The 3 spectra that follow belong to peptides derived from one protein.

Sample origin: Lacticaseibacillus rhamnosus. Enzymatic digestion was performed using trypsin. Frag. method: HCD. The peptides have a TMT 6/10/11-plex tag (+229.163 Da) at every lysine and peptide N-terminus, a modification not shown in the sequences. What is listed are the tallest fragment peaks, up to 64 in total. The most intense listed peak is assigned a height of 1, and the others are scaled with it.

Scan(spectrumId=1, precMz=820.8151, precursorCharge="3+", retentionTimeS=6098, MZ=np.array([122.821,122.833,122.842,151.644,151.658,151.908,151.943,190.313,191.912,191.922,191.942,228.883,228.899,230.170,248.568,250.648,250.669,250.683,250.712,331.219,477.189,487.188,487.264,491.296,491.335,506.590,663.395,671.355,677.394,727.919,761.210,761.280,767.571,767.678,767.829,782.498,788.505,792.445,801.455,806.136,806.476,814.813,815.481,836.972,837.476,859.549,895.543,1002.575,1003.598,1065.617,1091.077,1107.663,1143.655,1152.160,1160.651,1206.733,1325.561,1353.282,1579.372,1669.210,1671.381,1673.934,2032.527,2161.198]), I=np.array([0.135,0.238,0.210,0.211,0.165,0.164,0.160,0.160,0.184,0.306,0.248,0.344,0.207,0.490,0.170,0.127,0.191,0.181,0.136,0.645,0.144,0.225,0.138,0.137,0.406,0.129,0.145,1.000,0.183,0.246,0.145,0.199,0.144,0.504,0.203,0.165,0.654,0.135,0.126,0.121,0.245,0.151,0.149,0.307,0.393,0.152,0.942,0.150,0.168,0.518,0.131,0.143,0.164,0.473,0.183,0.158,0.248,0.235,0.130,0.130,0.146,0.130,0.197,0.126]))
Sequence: TPQDPEKVTFAPTITK
Confidence: 0.99
Labelled peaks: 230.170: intact tag, 331.219: b1, 671.355: b4, 677.394: b8²⁺, 727.919: b9²⁺, 782.498: y10²⁺, 788.505: y5, 792.445: b10-H2O²⁺, 801.455: b10²⁺, 814.813: parent-H2O³⁺, 836.972: b11²⁺, 837.476: b11²⁺+i, 859.549: y6, 895.543: y12²⁺, 1065.617: y15²⁺, 1107.663: y8, 1206.733: y9

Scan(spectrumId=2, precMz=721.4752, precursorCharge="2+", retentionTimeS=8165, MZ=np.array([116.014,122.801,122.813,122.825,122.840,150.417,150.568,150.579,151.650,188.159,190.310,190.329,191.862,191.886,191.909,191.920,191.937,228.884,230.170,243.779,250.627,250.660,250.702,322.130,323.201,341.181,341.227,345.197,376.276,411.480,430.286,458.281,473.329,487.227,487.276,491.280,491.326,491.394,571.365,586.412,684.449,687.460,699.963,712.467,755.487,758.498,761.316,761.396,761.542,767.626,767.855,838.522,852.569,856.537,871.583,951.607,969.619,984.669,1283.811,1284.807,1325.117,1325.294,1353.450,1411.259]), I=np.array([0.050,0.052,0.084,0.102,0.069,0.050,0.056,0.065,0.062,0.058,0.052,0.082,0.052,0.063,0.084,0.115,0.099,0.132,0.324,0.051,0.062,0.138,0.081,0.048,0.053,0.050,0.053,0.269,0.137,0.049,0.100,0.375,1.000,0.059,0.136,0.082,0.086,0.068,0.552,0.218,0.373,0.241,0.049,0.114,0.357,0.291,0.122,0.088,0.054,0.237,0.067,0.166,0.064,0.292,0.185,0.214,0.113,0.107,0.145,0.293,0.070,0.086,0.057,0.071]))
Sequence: DLLLATLPK
Confidence: 0.99
Labelled peaks: 230.170: intact tag, 345.197: b1, 376.276: y1, 430.286: a2, 458.281: b2, 473.329: y2, 571.365: b3, 586.412: y3, 684.449: b4, 687.460: y4, 712.467: parent-H2O²⁺, 755.487: b5, 758.498: y5, 838.522: b6-H2O, 856.537: b6, 871.583: y6, 951.607: b7-H2O, 969.619: b7, 984.669: y7

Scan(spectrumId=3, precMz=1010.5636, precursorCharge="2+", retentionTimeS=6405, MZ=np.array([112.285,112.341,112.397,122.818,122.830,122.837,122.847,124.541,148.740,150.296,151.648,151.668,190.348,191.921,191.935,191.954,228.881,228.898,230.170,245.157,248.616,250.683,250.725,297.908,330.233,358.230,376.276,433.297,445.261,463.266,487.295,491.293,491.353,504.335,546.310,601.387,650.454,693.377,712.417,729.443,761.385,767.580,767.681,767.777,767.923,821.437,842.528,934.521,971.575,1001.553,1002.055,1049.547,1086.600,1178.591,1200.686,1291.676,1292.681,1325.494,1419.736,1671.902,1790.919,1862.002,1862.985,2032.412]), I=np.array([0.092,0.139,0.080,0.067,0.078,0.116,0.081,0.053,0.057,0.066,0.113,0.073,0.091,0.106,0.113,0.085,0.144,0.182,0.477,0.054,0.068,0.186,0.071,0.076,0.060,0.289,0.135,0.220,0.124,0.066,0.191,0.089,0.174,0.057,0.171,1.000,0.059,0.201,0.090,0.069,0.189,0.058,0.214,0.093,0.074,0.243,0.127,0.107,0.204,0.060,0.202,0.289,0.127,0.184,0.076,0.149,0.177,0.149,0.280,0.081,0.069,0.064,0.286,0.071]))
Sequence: QSTFQIDELQPAGK
Confidence: 0.99
Labelled peaks: 230.170: intact tag, 330.233: a1, 358.230: b1, 376.276: y1, 433.297: y2, 445.261: b2, 504.335: y3, 546.310: b3, 601.387: y4, 693.377: b4, 712.417: y5-NH3, 729.443: y5, 821.437: b5, 842.528: y6, 934.521: b6, 971.575: y7, 1001.553: parent-H2O²⁺, 1002.055: parent-NH3²⁺, 1049.547: b7, 1086.600: y8, 1178.591: b8, 1291.676: b9, 1292.681: b9+i, 1419.736: b10

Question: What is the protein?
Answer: Methionyl-tRNA formyltransferase (fmt, A0AAX0K1P6).

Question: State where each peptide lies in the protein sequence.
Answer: DLLLATLPK (175-183), TPQDPEKVTFAPTITK (192-207), QSTFQIDELQPAGK (277-290).

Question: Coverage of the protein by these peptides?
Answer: The peptides cover 39 of the 318 residues, i.e. 12%.